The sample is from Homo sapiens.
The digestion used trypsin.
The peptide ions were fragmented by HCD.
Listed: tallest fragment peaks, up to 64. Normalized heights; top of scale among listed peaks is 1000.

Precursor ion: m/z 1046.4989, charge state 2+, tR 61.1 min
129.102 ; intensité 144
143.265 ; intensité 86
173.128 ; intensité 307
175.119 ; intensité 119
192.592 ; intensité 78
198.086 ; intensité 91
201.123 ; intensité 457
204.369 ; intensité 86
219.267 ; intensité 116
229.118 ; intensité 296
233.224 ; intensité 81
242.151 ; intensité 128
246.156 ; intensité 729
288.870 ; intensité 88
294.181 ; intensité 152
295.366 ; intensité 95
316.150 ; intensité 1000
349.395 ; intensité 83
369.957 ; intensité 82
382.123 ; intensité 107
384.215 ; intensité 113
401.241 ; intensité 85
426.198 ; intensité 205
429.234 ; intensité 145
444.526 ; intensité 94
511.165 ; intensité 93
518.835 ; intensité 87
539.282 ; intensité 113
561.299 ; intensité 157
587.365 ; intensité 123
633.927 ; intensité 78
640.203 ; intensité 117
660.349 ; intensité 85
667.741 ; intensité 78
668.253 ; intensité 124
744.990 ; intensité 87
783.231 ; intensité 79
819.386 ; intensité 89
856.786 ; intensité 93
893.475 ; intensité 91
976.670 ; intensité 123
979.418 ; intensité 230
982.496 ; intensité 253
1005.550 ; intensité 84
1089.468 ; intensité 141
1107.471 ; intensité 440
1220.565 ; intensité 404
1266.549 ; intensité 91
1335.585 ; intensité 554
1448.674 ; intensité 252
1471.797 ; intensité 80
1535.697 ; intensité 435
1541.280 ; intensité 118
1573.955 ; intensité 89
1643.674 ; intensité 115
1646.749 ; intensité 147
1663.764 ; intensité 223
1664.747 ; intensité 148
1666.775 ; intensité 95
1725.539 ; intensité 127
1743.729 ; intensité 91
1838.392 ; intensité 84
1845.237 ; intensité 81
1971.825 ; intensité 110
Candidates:
  SLDIQSLDIQC(cam)EELSDAR (confident)
Modifications: carbamidomethylation on C11
Molecular formula: C85H142N24O35S
Explained intensity: 59%
Bond coverage: 13 of 17
Order taken from the database: S1-L2, L14-D16
Interpreted peaks: b3 316.15, y2 246.16, y11 1335.59, b2 201.12, y9 1107.47, y13 1535.70, y10 1220.57, a2 173.13, int(LD) 229.12, y12 1448.67, y8 979.42, y14 1663.76, y5 561.30, y14-NH3 1646.75, b4 429.23, y9-H2O 1089.47, int(IQ) 242.15, y1 175.12, b5-H2O 539.28, y7 819.39, a4 401.24